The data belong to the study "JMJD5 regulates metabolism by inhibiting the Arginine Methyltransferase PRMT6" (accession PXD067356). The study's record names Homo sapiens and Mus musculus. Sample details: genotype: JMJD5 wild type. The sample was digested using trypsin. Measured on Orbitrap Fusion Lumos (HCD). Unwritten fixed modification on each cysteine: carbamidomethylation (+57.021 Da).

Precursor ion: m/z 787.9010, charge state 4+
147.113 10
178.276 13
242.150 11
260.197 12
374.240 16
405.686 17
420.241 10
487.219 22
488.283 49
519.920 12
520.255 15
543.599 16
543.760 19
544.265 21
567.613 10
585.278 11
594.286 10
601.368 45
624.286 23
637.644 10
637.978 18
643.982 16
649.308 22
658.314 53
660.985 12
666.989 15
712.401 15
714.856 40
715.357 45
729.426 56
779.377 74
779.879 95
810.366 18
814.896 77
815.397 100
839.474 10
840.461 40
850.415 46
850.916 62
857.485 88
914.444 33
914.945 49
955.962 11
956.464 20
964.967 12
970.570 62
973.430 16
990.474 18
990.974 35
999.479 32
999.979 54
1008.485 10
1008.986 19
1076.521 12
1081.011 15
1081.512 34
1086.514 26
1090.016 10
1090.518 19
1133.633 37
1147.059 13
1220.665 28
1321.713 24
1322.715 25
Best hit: SRDQHWYITQLEAAQTSYIQQINNLK [secure, 99%]
Modifications: none
Explained intensity: 89%
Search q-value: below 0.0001
Observed mass: 3147.575 Da
Order not shown by the fragments: S1-H5
Fragment matches: 147.113 -> y1, 242.150 -> int QL, 260.197 -> y2, 374.240 -> y3, 405.686 -> b6++, 488.283 -> y4, 519.920 -> b12+++, 520.255 -> b12+++ M+1, 543.599 -> b13+++, 543.760 -> b8++, 544.265 -> b8++ M+1, 585.278 -> b9-H2O++, 594.286 -> b9++, 601.368 -> y5, 624.286 -> b5, 649.308 -> b10-H2O++, 658.314 -> b10++, 712.401 -> y6-NH3, 714.856 -> b11++, 715.357 -> b11++ M+1, 729.426 -> y6, 779.377 -> b12++, 779.879 -> b12++ M+1, 810.366 -> b6, 814.896 -> b13++, 815.397 -> b13++ M+1, 840.461 -> y7-NH3, 850.415 -> b14++, 850.916 -> b14++ M+1, 857.485 -> y7, 914.444 -> b15++, 914.945 -> b15++ M+1, 955.962 -> b16-H2O++, 956.464 -> b16-H2O++ M+1, 964.967 -> b16++, 970.570 -> y8, 973.430 -> b7, 999.479 -> b17-H2O++, 999.979 -> b17-NH3++, 1008.485 -> b17++, 1008.986 -> b17++ M+1, 1081.011 -> b18-H2O++, 1081.512 -> b18-NH3++, 1086.514 -> b8, 1090.016 -> b18++, 1090.518 -> b18++ M+1, 1133.633 -> y9, 1220.665 -> y10, 1321.713 -> y11, 1322.715 -> y11 M+1